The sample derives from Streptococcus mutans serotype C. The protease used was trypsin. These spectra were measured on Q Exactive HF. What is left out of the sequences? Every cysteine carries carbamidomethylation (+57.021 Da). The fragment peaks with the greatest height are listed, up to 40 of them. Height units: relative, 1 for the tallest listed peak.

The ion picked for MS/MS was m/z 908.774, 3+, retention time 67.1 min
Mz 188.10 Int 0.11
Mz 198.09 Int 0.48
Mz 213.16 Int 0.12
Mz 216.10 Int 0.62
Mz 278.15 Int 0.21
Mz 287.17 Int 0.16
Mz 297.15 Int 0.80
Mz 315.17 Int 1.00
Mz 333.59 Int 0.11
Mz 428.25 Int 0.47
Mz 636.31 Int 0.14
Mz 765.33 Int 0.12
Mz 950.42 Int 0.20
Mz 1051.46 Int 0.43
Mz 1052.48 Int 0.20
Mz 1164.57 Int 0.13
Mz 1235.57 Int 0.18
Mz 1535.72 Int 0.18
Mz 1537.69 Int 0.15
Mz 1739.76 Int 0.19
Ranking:
1. NTVIIATSNAGFGNEALTGQEDKDMK	90%
Modifications: none; Molecular formula: C114H186N32O43S; Calculated monoisotopic mass: 2723.3072 Da; Intensity explained: 92%; Cleavages seen: 12 of 25; Source protein: ATP-dependent Clp protease ATP-binding subunit (IGS65_003420, A0AAX1K4C1); Residues whose order the peaks leave open: N1-T2, I5-A10, G11-F12, G13-E15, G19-Q20, D22-D24, M25-K26
Peak annotations: y_2 278.15, y_5 636.31, y_6 765.33, y_8 950.42, y_9 1051.46, y_10 1164.57, y_11 1235.57, y_14 1535.72, y_16 1739.76, b_2 216.10, b_3 315.17, b_4 428.25, b_2-H2O 198.09, b_3-H2O 297.15, a_2 188.10, a_3 287.17, int. VI 213.16